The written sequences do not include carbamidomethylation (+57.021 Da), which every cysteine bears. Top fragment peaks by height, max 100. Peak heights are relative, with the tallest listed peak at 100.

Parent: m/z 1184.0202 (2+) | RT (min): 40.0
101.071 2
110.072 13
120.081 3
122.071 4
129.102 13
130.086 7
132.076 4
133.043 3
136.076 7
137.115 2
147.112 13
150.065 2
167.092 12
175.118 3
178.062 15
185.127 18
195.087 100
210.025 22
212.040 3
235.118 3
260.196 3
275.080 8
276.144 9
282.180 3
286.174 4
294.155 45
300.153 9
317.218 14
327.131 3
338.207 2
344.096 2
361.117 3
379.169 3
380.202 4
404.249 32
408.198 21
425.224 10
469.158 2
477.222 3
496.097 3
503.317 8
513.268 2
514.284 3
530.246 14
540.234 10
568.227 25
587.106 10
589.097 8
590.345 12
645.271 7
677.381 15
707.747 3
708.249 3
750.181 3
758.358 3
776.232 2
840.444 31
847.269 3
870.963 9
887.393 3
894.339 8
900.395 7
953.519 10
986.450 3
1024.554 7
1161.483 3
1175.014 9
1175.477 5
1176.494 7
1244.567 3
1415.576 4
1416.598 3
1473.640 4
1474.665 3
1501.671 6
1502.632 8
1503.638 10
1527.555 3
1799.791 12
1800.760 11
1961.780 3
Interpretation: GHVNCPNDCCEAIYSSVSGLK
How sure: 90%
PTMs: only the fixed ones | Error: +7.1 ppm | Matched intensity: 64% | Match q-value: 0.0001 | Source protein: Zinc finger protein 512B (ZNF512B, Q96KM6) | Protein positions: 748-768 | Protein's organism: Homo sapiens
Peak labels: [(110.072, "imm(H)"), (129.102, "y1-H2O"), (130.086, "y1-NH3"), (133.043, "imm(C(cam))"), (136.076, "imm(Y)"), (147.112, "y1"), (167.092, "a2"), (185.127, "AI internal"), (195.087, "b2"), (260.196, "y2"), (275.080, "NC internal"), (276.144, "b3-H2O"), (294.155, "b3"), (317.218, "y3"), (327.131, "PND internal"), (361.117, "CEA internal"), (380.202, "a4"), (404.249, "y4"), (408.198, "b4"), (503.317, "y5"), (540.234, "a5"), (568.227, "b5"), (590.345, "y6"), (677.381, "y7"), (707.747, "b12²⁺"), (708.249, "b12²⁺+i"), (776.232, "PNDCCE internal"), (840.444, "y8"), (900.395, "y16²⁺"), (953.519, "y9"), (1799.791, "y16")]

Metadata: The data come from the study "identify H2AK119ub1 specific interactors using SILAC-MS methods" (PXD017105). Source species: Homo sapiens. Sample conditions: strain: HEK293T; material: nuclear extract pull-down; extract: mononucleosome pull-down, in-gel digest; bait: H2AK119ub1 mononucleosome and unmodified H2A mononucleosome mixed. The peptides come from proteins digested with trypsin. Instrument: Q Exactive; fragmentation: HCD.